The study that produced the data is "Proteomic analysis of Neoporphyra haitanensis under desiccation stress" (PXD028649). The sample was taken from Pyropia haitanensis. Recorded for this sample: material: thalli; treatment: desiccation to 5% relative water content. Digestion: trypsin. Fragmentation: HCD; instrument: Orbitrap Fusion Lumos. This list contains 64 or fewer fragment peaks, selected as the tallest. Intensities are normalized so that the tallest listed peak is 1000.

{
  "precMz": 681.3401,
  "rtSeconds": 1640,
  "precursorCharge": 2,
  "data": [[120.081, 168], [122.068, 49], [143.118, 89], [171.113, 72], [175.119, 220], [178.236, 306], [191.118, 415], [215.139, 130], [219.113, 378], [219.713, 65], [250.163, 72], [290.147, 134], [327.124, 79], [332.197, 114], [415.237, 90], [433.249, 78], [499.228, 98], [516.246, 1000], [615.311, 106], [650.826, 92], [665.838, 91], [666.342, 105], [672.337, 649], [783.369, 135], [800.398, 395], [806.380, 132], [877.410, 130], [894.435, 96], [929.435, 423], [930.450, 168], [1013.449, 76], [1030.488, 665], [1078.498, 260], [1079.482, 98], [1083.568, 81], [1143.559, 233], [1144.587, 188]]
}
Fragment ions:
175.119	y1
290.147	y2
516.246	y4
615.311	y5
672.337	y6
800.398	y7
929.435	y8
1030.488	y9
1143.559	y10
219.113	b2
332.197	b3
433.249	b4
783.369	y7-NH3
1013.449	y9-NH3
415.237	b4-H2O
191.118	a2
215.139	int(LT)
120.081	imm. F
Proposed peptide: AFLTEQGVPEDR, probability 99%
Share of listed intensity explained: 70%
Bond coverage: 9 of 11
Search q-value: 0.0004
Source protein: Uncharacterized protein (I4F81_007068, A0ACC3C3Y6)
Protein positions: 447-458